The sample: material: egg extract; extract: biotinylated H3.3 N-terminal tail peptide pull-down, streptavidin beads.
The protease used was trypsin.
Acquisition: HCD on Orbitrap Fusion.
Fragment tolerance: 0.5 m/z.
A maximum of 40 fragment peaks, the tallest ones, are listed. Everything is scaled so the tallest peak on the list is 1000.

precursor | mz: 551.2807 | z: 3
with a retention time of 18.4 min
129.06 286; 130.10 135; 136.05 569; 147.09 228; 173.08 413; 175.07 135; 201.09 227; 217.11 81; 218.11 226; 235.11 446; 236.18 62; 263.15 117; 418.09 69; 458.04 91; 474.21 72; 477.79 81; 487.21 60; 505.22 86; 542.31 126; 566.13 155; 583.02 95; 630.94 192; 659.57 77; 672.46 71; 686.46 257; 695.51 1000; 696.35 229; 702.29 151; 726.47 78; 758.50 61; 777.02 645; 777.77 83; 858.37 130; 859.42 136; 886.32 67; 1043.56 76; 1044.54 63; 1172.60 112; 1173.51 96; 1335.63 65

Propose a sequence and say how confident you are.
1. VYEELRASGAASAEAK	near certain, 99%

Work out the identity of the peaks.
129.06 is y1-H2O | 136.05 is immonium Y | 147.09 is y1 | 201.09 is y2-NH3 | 218.11 is y2 | 235.11 is a2 | 263.15 is b2 | 418.09 is y4 | 458.04 is y14-H2O+++ | 487.21 is y5-H2O | 505.22 is y5 | 566.13 is y12++ or b11-NH3++ | 630.94 is y13++ | 686.46 is y14-H2O++ or y8-H2O | 695.51 is y14++ | 777.02 is y15++

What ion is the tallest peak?
m/z 695.51: y14++, the last 14 residues (EELRASGAASAEAK), charge 2+.

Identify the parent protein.
ATP-binding cassette sub-family F member 1 (abcf1.L, Q66J73), residues 456 to 471; it is shared, with other genes numbering 1.

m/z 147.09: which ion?
Ion y1 is the peak at m/z 147.09: the last residue (K), charge 1+.

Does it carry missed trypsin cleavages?
Yes, 1; the enzyme did not cut after R6.